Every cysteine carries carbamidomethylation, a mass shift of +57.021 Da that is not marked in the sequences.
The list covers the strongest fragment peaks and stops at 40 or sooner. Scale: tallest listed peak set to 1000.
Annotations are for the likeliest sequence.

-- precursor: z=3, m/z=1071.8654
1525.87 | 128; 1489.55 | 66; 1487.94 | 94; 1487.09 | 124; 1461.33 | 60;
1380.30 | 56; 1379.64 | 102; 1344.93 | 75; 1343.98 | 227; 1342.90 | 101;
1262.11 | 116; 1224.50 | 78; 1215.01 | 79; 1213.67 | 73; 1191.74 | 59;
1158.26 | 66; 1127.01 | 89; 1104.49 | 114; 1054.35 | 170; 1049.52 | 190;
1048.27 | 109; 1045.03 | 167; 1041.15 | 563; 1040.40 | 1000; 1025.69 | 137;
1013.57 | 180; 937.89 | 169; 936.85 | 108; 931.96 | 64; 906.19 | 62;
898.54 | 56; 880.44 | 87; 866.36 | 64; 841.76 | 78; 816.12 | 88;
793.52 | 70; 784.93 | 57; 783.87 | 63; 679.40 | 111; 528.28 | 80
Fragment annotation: 1343.98: b23^2+ | 1013.57: y8 | 936.85: b16^2+ | 1379.64: y23^2+ or b24^2+ | 1342.90: y11 or a12 | 816.12: b14^2+ | 880.44: b15^2+ | 528.28: y4 | 1213.67: y10 | 1158.26: b20^2+
What it could be: {"VLDELTLTRTDLEMQIESLNEELAYM(ox)K": "65%", "(ac)-VLDELTLSKTDLEMQIESLNEELAYM(ox)K": "15%"}
Measured neutral mass: 3212.574 Da

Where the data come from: The peptides come from proteins digested with trypsin. Mass spectrometer: LTQ Orbitrap Velos. Fragment masses are of low resolution, good to about 0.5 m/z.